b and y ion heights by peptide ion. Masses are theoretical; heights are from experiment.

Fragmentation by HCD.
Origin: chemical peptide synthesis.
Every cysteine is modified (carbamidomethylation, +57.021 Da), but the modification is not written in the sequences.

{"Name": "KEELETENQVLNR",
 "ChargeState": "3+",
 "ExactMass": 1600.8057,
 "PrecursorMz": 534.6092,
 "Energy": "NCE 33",
 "mz": [175.119, 201.627, 251.161, 258.145, 289.162, 315.161, 315.190, 365.685, 372.212, 387.187, 402.246, 430.206, 436.733, 487.227, 500.271, 501.314, 551.257, 600.791, 629.314, 629.373, 714.354, 730.362, 737.363, 743.416, 859.404, 872.458, 973.447, 1101.506, 1200.574],
 "relInt": [12, 2, 1, 4, 21, 1, 1, 1, 1, 6, 100, 1, 1, 4, 11, 50, 6, 1, 10, 7, 1, 9, 2, 13, 10, 1, 4, 4, 1],
 "label": ["y1", "y3++", "y4++", "b2", "y2", "b5++", "y5++", "b6++", "y6++", "b3", "y3", "b7++", "y7++", "b8++", "b4", "y4", "b9++", "b10++", "b5", "y5", "b12++", "b6", "y12++", "y6", "b7", "y7", "b8", "b9", "b10"]}

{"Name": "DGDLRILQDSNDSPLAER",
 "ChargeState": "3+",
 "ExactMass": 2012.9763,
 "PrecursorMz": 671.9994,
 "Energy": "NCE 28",
 "mz": [173.056, 175.119, 288.083, 293.171, 304.162, 335.680, 336.687, 375.199, 392.222, 401.167, 451.222, 456.251, 488.283, 513.764, 557.268, 585.336, 614.302, 616.281, 670.352, 671.815, 672.367, 672.823, 715.331, 763.858, 783.436, 787.394, 807.416, 863.958, 901.437, 911.495, 921.471, 988.469, 1026.521, 1103.496, 1113.553, 1227.596, 1231.555, 1342.623, 1429.655],
 "relInt": [5, 10, 14, 31, 8, 3, 5, 17, 5, 1, 1, 8, 14, 7, 24, 100, 2, 2, 26, 14, 100, 3, 2, 1, 52, 41, 5, 5, 28, 33, 4, 11, 23, 18, 11, 4, 3, 4, 5],
 "label": ["b2", "y1", "b3", "y5++", "y2", "b6++", "y6++", "y3", "b7++", "b4", "y8++", "b8++", "y4", "b9++", "b5", "y5", "b11++", "y11++", "b6", "b12++", "y6", "y12++", "b13++", "b14++", "b7", "y7", "y14++", "y15++", "y8", "b8", "y16++", "y9", "b9", "y10", "b10", "b11", "y11", "b12", "b13"]}

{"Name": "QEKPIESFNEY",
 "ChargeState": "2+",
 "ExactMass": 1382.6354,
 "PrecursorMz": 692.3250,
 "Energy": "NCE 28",
 "mz": [182.081, 258.108, 311.124, 386.203, 406.711, 425.167, 480.245, 537.267, 596.340, 601.788, 659.267, 725.383, 788.310, 812.415, 959.483, 998.447, 1073.526, 1126.542, 1202.569, 1255.584],
 "relInt": [100, 44, 33, 14, 9, 39, 9, 48, 35, 66, 11, 53, 9, 43, 72, 20, 59, 29, 32, 4],
 "label": ["y1", "b2", "y2", "b3", "b7++", "y3", "b8++", "b9++", "b5", "b10++", "y5", "b6", "y6", "b7", "b8", "y8", "b9", "y9", "b10", "y10"]}